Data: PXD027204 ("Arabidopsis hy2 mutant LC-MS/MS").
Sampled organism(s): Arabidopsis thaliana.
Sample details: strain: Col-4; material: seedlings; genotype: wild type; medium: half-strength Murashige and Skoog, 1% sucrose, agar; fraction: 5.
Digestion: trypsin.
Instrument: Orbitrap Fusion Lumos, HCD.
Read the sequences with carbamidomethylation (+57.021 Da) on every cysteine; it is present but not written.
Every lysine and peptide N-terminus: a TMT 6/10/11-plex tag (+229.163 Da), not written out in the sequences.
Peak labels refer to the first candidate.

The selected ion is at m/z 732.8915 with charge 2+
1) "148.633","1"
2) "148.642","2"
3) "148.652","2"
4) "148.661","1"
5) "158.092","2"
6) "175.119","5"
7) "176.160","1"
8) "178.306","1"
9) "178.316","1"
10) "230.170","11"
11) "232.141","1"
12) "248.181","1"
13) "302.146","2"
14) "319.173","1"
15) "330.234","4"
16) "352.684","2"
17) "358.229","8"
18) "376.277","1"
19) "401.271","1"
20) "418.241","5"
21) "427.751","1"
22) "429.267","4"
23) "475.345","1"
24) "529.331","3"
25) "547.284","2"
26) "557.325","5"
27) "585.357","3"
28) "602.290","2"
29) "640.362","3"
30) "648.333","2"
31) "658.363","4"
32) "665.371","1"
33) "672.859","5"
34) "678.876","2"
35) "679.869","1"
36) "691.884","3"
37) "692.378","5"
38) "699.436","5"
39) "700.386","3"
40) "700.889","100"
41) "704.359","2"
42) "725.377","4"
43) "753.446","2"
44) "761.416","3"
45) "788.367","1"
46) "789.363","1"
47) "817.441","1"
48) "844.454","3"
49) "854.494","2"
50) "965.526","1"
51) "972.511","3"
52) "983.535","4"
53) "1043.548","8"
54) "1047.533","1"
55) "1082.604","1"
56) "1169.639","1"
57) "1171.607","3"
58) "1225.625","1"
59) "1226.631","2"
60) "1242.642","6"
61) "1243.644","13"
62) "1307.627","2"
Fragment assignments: 175.119 y1, 232.141 y2, 319.173 y3, 418.241 y4, 547.284 y5, 648.333 y6, 761.416 y7, 358.229 b1, 429.267 b2, 557.325 b3, 704.359 b4, 817.441 b5, 1047.533 b7, 158.092 y1-17, 302.146 y3-17, 844.454 y8-64, 972.511 y9-64, 1043.548 y10-64, 640.362 b4-64, 753.446 b5-64, 854.494 b6-64, 983.535 b7-64, 1082.604 b8-64, 1169.639 b9-64, 330.234 a1, 401.271 a2, 529.331 a3, 700.889 precursor-64(2+), 230.170 cleaved tag
First choice: QAQM(ox)ITEVSGR - 0.99
Modifications: oxidation on M4; Calculated mass: 1463.7605 Da; Mass error: +5.4 ppm; Matched intensity: 69%; Bond coverage: 10 of 10; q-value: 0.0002